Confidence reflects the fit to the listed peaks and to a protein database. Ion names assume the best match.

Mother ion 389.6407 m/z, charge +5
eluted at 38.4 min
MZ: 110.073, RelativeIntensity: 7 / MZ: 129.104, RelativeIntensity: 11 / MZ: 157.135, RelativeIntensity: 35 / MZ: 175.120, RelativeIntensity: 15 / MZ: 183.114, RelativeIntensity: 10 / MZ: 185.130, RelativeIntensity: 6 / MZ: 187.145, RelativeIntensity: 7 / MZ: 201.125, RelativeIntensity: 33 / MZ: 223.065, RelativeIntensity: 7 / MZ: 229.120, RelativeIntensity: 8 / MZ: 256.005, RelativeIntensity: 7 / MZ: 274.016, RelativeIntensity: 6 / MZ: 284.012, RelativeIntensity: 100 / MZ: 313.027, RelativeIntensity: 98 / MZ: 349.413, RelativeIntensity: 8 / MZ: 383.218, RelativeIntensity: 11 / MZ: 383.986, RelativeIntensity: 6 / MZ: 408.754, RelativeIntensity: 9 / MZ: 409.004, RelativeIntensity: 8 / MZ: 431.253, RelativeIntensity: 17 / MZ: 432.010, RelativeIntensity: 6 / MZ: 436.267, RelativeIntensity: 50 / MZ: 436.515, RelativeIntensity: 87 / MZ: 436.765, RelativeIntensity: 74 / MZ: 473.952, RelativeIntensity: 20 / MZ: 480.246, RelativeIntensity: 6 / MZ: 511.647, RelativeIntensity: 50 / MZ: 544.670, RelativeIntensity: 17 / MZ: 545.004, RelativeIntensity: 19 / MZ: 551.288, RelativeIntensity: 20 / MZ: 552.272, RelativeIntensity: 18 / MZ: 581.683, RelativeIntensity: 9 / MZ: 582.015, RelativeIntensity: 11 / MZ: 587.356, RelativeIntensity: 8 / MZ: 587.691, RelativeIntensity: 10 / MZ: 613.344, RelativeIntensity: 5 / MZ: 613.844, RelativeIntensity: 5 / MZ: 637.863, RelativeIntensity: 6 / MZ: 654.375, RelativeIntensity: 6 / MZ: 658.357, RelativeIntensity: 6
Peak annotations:
y1 175.12
y3 383.22
y6 654.38
y11+++ 431.25
y12+++ 473.95
y13+++ 511.65
y14+++ 544.67
y15+++ 587.36
b2 185.13
b15+++ 545.00
y11-NH3++ 637.86
a2 157.14
imm. H 110.07
y15+++ isotope 587.69
Likeliest peptide: ALQVLKPRDRISAIAHR
Confidence: near certain, 99%
PTMs: none | Mass error: +6.7 ppm | Share of listed intensity explained: 27% | Bonds covered: 9 of 16 | Protein: Glycerophosphodiester phosphodiesterase 1 (GDE1, Q9NZC3) | Position in protein: 55-71 | Protein's organism: Homo sapiens | Order not shown by the fragments: A1-L2, P7-I11, S12-I14

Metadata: This sample is of Homo sapiens origin. Digestion: trypsin. Fragmentation type: HCD.